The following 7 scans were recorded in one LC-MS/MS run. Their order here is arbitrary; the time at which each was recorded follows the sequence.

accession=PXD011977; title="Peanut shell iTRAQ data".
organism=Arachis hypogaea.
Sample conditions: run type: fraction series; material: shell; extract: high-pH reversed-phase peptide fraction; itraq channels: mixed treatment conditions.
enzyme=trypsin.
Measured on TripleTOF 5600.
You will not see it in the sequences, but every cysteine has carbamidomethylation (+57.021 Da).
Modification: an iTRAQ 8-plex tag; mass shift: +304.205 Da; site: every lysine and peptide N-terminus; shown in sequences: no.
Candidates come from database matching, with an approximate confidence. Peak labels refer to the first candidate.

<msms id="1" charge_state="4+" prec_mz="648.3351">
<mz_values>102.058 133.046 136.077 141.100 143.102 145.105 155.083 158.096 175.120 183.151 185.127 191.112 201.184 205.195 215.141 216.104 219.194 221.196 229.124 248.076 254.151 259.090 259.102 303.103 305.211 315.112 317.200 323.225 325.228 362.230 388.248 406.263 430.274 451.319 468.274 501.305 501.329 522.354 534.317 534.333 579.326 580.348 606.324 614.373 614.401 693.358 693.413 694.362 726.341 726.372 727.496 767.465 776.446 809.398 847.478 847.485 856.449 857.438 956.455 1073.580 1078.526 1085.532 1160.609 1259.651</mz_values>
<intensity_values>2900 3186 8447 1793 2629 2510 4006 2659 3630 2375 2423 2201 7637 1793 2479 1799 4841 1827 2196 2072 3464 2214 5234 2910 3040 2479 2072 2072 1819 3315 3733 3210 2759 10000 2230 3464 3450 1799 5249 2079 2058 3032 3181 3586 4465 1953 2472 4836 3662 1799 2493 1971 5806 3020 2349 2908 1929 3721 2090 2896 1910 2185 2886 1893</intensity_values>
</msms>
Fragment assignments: 175.120 is y1, 305.211 is whole tag, 406.263 is b1, 430.274 is y4, 534.317 is b2, 614.401 is y6, 727.496 is y7, 776.446 is b4, 847.485 is b5, 1073.580 is y10, 1160.609 is y11
Suggested sequence: TQLEAACPGVVSCADILALAAR
Match probability: 0.99
RT: 43.1 min

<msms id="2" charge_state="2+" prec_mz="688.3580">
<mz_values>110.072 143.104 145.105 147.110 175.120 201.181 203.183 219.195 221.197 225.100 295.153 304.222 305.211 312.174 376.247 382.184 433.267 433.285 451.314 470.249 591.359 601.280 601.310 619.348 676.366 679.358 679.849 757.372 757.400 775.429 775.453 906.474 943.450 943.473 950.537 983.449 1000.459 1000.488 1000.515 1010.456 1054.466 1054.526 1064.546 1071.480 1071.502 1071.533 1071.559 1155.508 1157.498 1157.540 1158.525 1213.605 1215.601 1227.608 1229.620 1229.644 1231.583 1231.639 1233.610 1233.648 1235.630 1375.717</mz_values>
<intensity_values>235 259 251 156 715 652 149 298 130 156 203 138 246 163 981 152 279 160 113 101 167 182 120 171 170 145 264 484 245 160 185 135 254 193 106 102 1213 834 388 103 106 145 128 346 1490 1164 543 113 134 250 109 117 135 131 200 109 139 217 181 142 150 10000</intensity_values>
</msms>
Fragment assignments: 110.072 is imm H, 175.120 is y1, 295.153 is y2-17, 305.211 is whole tag, 312.174 is y2, 376.247 is b1, 382.184 is y3-17, 433.267 is b2, 470.249 is y4, 591.359 is a3, 601.280 is y5, 601.310 is b9^2, 619.348 is b3, 676.366 is b4, 679.358 is precursor-18^2, 679.849 is precursor-17^2, 757.372 is y7, 775.429 is b5, 906.474 is b6, 943.450 is y8, 983.449 is y9-17, 1000.488 is y9, 1064.546 is b8, 1375.717 is precursor
Suggested sequence: AGWGVMASHR
Match probability: 0.99
RT: 11.5 min

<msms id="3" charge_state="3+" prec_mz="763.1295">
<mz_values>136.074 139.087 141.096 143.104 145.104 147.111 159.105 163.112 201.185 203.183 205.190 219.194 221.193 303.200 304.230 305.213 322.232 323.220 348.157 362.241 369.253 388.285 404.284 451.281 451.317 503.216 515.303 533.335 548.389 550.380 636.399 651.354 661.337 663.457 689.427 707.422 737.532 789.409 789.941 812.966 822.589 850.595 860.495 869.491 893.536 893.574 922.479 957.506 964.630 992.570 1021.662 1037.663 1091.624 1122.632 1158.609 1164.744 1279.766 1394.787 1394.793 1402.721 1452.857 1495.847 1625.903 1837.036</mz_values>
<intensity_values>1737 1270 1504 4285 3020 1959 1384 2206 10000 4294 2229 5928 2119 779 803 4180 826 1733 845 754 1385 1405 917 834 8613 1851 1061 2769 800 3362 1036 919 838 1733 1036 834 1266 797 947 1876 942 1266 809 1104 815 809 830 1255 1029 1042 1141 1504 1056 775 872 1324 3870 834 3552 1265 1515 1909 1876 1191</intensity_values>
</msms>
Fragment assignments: 369.253 is b1^2, 451.317 is y1, 533.335 is b5^2, 550.380 is y2, 663.457 is y3, 812.966 is b10^2, 822.589 is a2, 850.595 is b2, 860.495 is b11-18^2, 869.491 is b11^2, 893.574 is y5, 964.630 is b4, 1164.744 is b6, 1279.766 is b7, 1394.793 is b8, 1495.847 is b9, 1837.036 is b12
Suggested sequence: KLGGTVDDTELVK
Match probability: 0.99
RT: 15.3 min

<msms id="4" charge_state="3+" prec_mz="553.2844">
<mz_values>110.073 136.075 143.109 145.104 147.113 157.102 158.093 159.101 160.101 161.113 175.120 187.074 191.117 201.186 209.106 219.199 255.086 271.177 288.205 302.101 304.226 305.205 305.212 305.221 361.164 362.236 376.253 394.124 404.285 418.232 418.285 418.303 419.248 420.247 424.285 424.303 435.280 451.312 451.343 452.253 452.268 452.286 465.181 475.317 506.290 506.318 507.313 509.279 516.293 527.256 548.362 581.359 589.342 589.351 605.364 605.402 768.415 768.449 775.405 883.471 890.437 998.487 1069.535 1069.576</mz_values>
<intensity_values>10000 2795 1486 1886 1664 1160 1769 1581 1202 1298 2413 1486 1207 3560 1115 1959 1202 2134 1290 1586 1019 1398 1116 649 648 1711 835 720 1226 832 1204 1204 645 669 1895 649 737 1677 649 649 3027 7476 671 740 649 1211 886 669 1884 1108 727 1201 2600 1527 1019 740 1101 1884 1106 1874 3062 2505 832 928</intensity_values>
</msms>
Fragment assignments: 110.073 is imm H, 136.075 is imm Y, 158.093 is y1-17, 175.120 is y1, 187.074 is int(AD), 209.106 is int(HA), 271.177 is y2-17, 288.205 is y2, 302.101 is int(ADD), 305.212 is whole tag, 394.124 is int(DDY), 424.285 is a1, 435.280 is y3, 452.286 is b1, 506.318 is y4, 527.256 is b6^2, 589.342 is b2, 768.449 is y6, 775.405 is b4, 883.471 is y7, 890.437 is b5, 998.487 is y8, 1069.535 is y9
Suggested sequence: FHADDYVAFLR
Match probability: 0.99
RT: 31.8 min

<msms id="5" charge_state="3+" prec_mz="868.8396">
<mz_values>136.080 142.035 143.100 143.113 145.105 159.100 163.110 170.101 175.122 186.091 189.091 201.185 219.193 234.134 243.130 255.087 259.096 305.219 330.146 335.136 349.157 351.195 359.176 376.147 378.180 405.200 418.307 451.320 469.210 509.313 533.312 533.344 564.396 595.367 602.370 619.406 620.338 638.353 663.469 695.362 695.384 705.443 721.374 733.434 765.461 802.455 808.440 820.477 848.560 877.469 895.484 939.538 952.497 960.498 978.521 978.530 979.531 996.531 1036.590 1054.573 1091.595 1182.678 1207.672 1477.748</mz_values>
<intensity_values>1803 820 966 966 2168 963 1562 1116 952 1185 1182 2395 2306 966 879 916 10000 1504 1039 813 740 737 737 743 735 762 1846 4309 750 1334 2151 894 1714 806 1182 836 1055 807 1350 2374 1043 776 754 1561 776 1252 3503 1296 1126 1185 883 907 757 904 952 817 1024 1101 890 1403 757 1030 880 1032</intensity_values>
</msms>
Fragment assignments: 335.136 is int(GGGY), 451.320 is y1, 564.396 is y2, 620.338 is b3-18, 638.353 is b3, 663.469 is y3, 695.362 is b4, 808.440 is b5, 848.560 is y5, 877.469 is b6-18, 895.484 is b6, 978.521 is b7-18, 979.531 is b7-18 iso1, 996.531 is b7, 1091.595 is b8-18, 1182.678 is y9
Suggested sequence: GFEGISTLVDVGGGYGQVLK
Match probability: 0.99
RT: 47.4 min

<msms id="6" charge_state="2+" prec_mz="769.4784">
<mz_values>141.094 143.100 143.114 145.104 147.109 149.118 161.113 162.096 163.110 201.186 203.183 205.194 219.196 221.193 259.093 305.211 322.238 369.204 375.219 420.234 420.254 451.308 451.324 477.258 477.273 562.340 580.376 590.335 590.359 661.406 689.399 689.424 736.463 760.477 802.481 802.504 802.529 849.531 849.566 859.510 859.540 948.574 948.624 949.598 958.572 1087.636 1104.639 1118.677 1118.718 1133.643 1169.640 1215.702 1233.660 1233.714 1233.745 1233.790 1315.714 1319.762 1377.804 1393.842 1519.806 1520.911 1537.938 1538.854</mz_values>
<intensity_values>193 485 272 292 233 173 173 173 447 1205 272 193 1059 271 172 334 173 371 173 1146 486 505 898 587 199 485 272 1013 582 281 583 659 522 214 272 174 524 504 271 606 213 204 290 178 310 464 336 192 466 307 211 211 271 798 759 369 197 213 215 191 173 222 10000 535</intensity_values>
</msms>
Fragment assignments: 305.211 is whole tag, 420.234 is b1, 451.324 is y1, 477.258 is b2, 562.340 is a3, 590.335 is b3, 661.406 is y3-18, 689.424 is b4, 736.463 is y4, 760.477 is precursor-18^2, 802.504 is b5, 849.531 is y5, 859.510 is b6, 958.572 is b7, 1087.636 is b8, 1118.718 is y8, 1537.938 is precursor
Suggested sequence: DGIVLGVEK
Match probability: 0.99
RT: 18.8 min

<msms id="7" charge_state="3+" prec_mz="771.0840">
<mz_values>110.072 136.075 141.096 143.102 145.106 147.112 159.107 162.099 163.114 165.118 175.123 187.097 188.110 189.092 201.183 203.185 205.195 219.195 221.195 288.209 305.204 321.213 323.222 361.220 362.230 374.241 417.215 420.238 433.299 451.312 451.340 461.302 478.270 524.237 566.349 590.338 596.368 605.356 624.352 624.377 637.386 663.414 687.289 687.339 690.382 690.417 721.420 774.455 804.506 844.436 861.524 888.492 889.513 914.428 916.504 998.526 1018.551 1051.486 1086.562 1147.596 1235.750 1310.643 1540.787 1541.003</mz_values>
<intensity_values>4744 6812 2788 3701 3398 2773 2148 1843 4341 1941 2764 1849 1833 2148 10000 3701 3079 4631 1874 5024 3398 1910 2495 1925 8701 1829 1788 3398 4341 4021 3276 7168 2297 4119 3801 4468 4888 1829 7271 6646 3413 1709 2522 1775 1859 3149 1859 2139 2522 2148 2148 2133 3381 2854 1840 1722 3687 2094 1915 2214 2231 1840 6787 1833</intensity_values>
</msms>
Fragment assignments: 110.072 is imm H, 136.075 is imm Y, 362.230 is b1, 433.299 is a2, 451.312 is y1, 461.302 is b2, 524.237 is int(PPAEE), 566.349 is y2, 596.368 is a3, 624.377 is b3, 637.386 is y3, 721.420 is b4, 774.455 is y4, 844.436 is y12^2, 888.492 is y5, 889.513 is b6, 1018.551 is b7, 1147.596 is b8, 1310.643 is b9
Suggested sequence: GVYPPAEEYINHADK
Match probability: 0.99
RT: 18.1 min